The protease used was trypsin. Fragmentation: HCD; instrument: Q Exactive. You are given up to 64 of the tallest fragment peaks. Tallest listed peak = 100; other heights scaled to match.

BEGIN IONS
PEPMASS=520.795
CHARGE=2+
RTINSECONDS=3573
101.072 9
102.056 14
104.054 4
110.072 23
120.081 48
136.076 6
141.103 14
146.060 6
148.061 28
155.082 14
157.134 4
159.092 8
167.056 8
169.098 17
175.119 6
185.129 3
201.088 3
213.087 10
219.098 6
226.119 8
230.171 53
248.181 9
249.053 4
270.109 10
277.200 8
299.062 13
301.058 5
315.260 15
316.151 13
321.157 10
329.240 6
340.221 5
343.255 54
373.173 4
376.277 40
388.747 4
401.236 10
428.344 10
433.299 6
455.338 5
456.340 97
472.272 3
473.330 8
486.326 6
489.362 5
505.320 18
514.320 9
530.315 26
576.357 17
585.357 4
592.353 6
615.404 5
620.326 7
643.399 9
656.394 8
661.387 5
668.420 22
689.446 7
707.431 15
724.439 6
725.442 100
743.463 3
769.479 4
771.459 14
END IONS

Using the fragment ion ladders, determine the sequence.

Neutral mass 1039.575 Da (precursor m/z 520.795, 2+).

y series, read from the C-terminus, beginning at water plus a proton (19.018):
y1 148.061: +129.043 = E
y2 219.098: +71.037 = A
y3 316.151: +97.053 = P
y4 373.173: +57.022 = G
Intact peptide (MH+) less the final y ion: 667.41 = unidentified residues

The b series goes from the N-terminus, and its starting value is a proton (1.007):
b1 343.255: +342.248 = L/I with the terminal +229.16
b2 456.340: +113.085 = L/I
b4 668.420: +212.080 = possibly D + P (order not shown)
b5 725.442: +57.022 = G
From the end of the b ladder to the whole peptide (MH+, less water): 297.13 = unidentified residues

Reading, N- to C-terminus: (+229.16)-LL<gap 212.080>GPAE (unresolved stretches are given as masses). Each L may be isoleucine.

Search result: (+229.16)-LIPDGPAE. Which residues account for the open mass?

PD accounts for the 212.080 gap (calc. 212.080).
Calculated mass 1039.575 Da; observed 1039.575 Da.

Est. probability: 99%
Peak annotations:
* 725.442 = b5
* 456.340 = b2
* 343.255 = b1
* 230.171 = intact tag
* 148.061 = y1
* 668.420 = b4
* 707.431 = b5-H2O
* 315.260 = a1
* 102.056 = imm E
* 316.151 = y3
* 428.344 = a2
* 270.109 = int(PDG)
* 226.119 = int(GPA)
* 219.098 = y2
* 373.173 = y4
* 201.088 = y2-H2O